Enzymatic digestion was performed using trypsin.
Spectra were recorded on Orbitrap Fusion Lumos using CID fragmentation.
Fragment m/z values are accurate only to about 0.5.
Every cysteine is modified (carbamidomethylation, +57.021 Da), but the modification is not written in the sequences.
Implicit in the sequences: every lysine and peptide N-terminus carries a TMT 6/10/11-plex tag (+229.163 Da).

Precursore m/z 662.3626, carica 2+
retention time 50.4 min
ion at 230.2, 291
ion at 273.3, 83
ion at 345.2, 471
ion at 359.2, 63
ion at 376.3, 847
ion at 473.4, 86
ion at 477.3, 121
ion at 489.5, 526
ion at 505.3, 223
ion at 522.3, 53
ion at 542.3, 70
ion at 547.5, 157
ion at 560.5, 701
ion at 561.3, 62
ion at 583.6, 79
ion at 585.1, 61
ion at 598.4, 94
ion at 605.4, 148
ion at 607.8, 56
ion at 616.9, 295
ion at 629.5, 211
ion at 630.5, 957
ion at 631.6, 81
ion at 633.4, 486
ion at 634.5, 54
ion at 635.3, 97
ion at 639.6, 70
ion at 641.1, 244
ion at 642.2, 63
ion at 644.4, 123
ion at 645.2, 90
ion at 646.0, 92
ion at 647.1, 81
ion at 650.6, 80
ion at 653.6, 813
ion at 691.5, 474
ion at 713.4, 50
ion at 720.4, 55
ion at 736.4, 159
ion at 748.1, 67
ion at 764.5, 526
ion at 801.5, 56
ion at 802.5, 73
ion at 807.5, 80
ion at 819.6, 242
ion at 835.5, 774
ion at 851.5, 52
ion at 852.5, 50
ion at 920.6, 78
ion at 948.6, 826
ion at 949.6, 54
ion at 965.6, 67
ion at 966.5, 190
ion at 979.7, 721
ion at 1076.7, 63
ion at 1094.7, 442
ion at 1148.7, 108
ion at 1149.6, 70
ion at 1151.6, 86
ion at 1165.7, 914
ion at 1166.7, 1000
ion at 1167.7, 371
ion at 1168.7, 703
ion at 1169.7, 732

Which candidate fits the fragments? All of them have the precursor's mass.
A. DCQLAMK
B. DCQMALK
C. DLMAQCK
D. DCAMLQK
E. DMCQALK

DCQMALK, labeled B.

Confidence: high
Explained peaks:
376.3: y1
489.5: y2
560.5: y3
691.5: y4
819.6: y5
979.7: y6
345.2: b1
505.3: b2
633.4: b3
764.5: b4
835.5: b5
948.6: b6
359.2: y1-NH3
801.5: y5-H2O
802.5: y5-NH3
477.3: a2
605.4: a3
736.4: a4
807.5: a5
920.6: a6
653.6: prec-H2O++
561.3: y3 iso1
634.5: b3 iso1
949.6: b6 iso1